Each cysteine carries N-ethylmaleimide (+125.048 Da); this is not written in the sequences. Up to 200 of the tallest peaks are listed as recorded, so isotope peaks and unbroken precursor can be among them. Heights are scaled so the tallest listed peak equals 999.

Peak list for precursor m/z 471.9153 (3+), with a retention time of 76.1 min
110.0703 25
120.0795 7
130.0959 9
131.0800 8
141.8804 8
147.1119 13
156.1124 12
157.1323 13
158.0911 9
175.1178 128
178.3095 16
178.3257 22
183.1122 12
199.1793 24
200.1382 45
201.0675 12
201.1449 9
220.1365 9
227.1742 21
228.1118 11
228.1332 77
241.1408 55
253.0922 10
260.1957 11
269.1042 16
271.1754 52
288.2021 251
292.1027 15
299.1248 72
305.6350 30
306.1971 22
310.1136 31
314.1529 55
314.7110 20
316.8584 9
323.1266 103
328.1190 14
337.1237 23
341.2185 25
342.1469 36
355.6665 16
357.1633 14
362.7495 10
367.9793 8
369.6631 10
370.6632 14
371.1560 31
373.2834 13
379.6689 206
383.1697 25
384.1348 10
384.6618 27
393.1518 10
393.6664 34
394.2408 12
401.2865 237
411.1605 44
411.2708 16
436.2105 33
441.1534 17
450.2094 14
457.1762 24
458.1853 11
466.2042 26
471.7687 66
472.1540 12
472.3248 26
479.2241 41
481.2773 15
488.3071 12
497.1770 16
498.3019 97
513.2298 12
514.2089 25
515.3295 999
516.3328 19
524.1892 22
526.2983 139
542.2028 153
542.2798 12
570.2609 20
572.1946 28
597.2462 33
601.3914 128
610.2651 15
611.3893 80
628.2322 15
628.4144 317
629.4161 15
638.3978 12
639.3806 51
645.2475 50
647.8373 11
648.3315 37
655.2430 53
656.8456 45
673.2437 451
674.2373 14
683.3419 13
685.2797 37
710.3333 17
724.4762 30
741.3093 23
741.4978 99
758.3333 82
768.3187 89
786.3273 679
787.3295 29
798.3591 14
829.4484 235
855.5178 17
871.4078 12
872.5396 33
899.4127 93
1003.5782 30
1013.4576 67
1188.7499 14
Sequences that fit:
  TGDHMMLLNILR	99%
Elemental formula: C60H104N18O17S2
Precursor mass error: -1.9 ppm
Explained intensity: 70%
Bonds covered: 9 of 11
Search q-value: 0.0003
Measured neutral mass: 1412.724 Da
Order not fixed by the main ion series: G2-H4
Matched peaks: 175.1178 y1, 288.2021 y2, 401.2865 y3, 201.1449 y3 2+, 515.3295 y4, 628.4144 y5, 314.7110 y5 2+, 741.4978 y6, 872.5396 y7, 1003.5782 y8, 656.8456 y11 2+, 411.1605 b4, 542.2028 b5, 673.2437 b6, 337.1237 b6 2+, 786.3273 b7, 393.6664 b7 2+, 899.4127 b8, 450.2094 b8 2+, 1013.4576 b9, 158.0911 y1-NH3, 271.1754 y2-NH3, 498.3019 y4-NH3, 611.3893 y5-NH3, 306.1971 y5-NH3 2+, 724.4762 y6-NH3, 855.5178 y7-NH3, 647.8373 y11-H2O 2+, 648.3315 y11-NH3 2+, 393.1518 b4-H2O, 524.1892 b5-H2O, 328.1190 b6-H2O 2+, 768.3187 b7-H2O, 384.6618 b7-H2O 2+, 131.0800 a2, 383.1697 a4, 514.2089 a5, 645.2475 a6, 758.3333 a7, 199.1793 int LL-CO, 200.1382 int LN-CO, 227.1742 int LL, 228.1332 int LN, 253.0922 int DH, 269.1042 int HM, 310.1136 int GDH, 341.2185 int LLN, 384.1348 int DHM, 441.1534 int GDHM, 513.2298 int HMML, 110.0703 imm H, 516.3328 y4 isotope, 629.4161 y5 isotope, 787.3295 b7 isotope

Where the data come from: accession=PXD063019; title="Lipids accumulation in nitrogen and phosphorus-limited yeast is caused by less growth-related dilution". The study's record names Yarrowia lipolytica and Rhodotorula toruloides. Experimental condition: strain: IFO0880; material: cells; method: label-free data-dependent acquisition, Orbitrap Fusion Lumos. The proteins were cleaved with trypsin. The peptide ions were fragmented by HCD.